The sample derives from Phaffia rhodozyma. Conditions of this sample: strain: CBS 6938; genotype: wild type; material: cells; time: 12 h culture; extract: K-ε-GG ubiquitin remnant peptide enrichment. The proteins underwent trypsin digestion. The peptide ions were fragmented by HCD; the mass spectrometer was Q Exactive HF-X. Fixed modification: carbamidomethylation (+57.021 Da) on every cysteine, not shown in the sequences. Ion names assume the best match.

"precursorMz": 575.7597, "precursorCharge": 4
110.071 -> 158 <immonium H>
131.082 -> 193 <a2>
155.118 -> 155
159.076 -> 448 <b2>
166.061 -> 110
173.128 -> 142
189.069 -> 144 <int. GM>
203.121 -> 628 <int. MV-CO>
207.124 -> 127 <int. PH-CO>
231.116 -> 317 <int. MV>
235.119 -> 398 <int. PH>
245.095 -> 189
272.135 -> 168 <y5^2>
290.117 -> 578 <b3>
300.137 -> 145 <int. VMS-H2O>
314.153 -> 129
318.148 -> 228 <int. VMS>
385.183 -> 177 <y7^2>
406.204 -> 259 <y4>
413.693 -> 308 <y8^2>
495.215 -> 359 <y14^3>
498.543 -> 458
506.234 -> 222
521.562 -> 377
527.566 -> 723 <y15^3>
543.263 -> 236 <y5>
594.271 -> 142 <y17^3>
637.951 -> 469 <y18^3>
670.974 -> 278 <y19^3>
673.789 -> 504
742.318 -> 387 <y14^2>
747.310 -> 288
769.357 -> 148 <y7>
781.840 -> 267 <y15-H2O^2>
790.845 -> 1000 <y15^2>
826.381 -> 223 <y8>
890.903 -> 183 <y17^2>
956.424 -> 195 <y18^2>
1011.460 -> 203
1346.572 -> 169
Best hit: TGMVMSLPHGYDGQGPEHSSGR, probability 99%
Error: -0.6 ppm
Bond coverage: 10 of 21
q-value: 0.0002
Precursor neutral mass: 2299.010 Da
Order not shown by the fragments: T1-G2, S6-L7, H9-Q14, P16-E17, S19-R22